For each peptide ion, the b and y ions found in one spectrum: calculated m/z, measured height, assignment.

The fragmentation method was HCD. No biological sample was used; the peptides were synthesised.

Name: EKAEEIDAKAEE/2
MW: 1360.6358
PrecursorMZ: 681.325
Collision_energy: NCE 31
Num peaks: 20
148.060 69 y(1)
258.145 13 b(2)
277.103 23 y(2)
329.182 18 b(3)
348.140 21 y(3)
476.235 33 y(4)
507.759 18 b(9) 2+
543.277 49 b(10) 2+
547.272 56 y(5)
587.267 28 b(5)
607.799 100 b(11) 2+
616.804 41 y(11) 2+
662.299 38 y(6)
700.351 23 b(6)
775.383 38 y(7)
815.378 51 b(7)
886.415 51 b(8)
904.426 69 y(8)
1014.510 23 b(9)
1085.547 26 b(10)

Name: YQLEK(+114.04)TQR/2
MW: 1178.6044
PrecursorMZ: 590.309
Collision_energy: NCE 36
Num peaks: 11
175.119 11 y(1)
292.129 33 b(2)
303.178 6 y(2)
404.225 16 y(3)
405.213 4 b(3)
444.749 1 y(6) 2+
646.363 27 y(4)
775.406 43 y(5)
776.394 10 b(5)
888.490 100 y(6)
1016.548 8 y(7)

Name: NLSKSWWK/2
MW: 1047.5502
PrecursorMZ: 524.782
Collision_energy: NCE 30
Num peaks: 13
147.113 80 y(1)
333.192 62 y(2)
367.703 8 y(5) 2+
411.219 14 y(6) 2+
443.261 18 b(4)
467.761 81 y(7) 2+
519.271 26 y(3)
606.303 100 y(4)
716.373 13 b(6)
734.398 12 y(5)
821.430 18 y(6)
902.452 12 b(7)
934.515 31 y(7)

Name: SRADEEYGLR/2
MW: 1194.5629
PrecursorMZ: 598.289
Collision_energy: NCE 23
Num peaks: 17
175.119 57 y(1)
244.140 20 b(2)
288.203 5 y(2)
315.178 4 b(3)
345.224 7 y(3)
430.204 90 b(4)
454.691 5 b(8) 2+
508.288 89 y(4)
559.247 31 b(5)
637.330 49 y(5)
688.290 94 b(6)
766.373 100 y(6)
851.353 13 b(7)
881.400 13 y(7)
908.374 16 b(8)
952.437 46 y(8)
1021.458 48 b(9)

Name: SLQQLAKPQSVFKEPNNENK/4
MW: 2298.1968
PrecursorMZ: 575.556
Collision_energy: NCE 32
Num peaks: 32
147.113 11 y(1)
201.123 42 b(2)
261.156 20 y(2)
329.182 16 b(3)
358.172 17 y(6) 2+
390.198 3 y(3)
457.241 7 b(4)
486.741 10 y(8) 2+
504.241 5 y(4)
510.923 21 y(13) 3+
553.621 14 y(14) 3+
560.275 15 y(9) 2+
570.325 4 b(5)
577.300 18 y(15) 3+
609.809 5 y(10) 2+
614.995 36 y(16) 3+
618.284 7 y(5)
653.325 16 y(11) 2+
657.681 10 y(17) 3+
700.367 8 y(18) 3+
715.337 79 y(6)
717.355 12 y(12) 2+
765.881 100 y(13) 2+
829.928 9 y(14) 2+
844.380 29 y(7)
865.447 22 y(15) 2+
921.989 12 y(16) 2+
972.474 15 y(8)
1119.543 14 y(9)
1218.611 3 y(10)
1305.643 4 y(11)
1530.755 3 y(13)

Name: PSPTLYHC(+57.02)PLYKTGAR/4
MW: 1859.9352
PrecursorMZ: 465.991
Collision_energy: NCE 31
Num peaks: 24
175.119 20 y(1)
185.092 52 b(2)
246.156 7 y(2)
266.664 4 y(5) 2+
303.178 33 y(3)
383.193 6 b(4)
401.541 9 y(10) 3+
404.225 100 y(4)
453.264 23 y(8) 2+
455.896 5 y(11) 3+
478.718 15 b(8) 2+
493.591 6 y(12) 3+
532.320 51 y(5)
533.279 29 y(9) 2+
559.624 38 y(14) 3+
588.635 5 y(15) 3+
601.809 56 y(10) 2+
683.340 78 y(11) 2+
695.383 42 y(6)
739.882 33 y(12) 2+
790.406 34 y(13) 2+
808.468 8 y(7)
905.520 98 y(8)
1065.551 32 y(9)